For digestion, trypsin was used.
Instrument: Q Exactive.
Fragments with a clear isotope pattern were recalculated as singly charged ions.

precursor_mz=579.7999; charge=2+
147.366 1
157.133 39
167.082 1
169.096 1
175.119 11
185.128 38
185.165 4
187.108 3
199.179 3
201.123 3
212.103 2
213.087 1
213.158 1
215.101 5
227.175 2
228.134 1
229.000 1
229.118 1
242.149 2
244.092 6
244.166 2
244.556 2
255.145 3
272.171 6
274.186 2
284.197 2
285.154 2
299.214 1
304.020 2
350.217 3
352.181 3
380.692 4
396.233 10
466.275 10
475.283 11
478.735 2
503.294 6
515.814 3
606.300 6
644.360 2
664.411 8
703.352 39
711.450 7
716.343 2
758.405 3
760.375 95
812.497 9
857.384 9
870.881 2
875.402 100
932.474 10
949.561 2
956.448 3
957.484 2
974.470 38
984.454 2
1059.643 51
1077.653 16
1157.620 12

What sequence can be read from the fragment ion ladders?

Since the precursor at m/z 579.7999 has charge 2+, its neutral mass is 1157.585 Da.

y series read C-terminus first; origin at water plus a proton (19.018):
y1 175.119: +156.101 = R
y2 274.186: +99.067 = V
y4 503.294: +229.108 = a gap consistent with Q + T
y5 606.300: +103.006 = C
y6 703.352: +97.052 = P
y7 760.375: +57.023 = G
y8 875.402: +115.027 = D
y9 974.470: +99.068 = V
What is left from the last y ion to MH+: 184.12 = a gap consistent with A + L/I

For the b series, read from the N-terminus and start from a proton (1.007):
b2 185.128: +184.121 = a gap consistent with A + L/I
b3 284.197: +99.069 = V

These steps get as far as <gap 184.121>VDGPC<gap 229.108>VR, leaving the gaps open.

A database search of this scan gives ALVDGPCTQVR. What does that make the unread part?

184.121 = AL (calculated 184.121)
229.108 = TQ (calculated 229.106)
Whole peptide: calculated 1157.586 Da, measured 1157.585.

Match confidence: 0.99
Interpreted peaks:
175.119  y1
274.186  y2
503.294  y4
606.300  y5
703.352  y6
352.181  y6++
760.375  y7
380.692  y7++
875.402  y8
974.470  y9
185.128  b2
284.197  b3
857.384  y8-H2O
478.735  y9-H2O++
157.133  a2
185.165  int. LV-CO
187.108  int. VD-CO
213.158  int. LV
215.101  int. VD
228.134  int. QV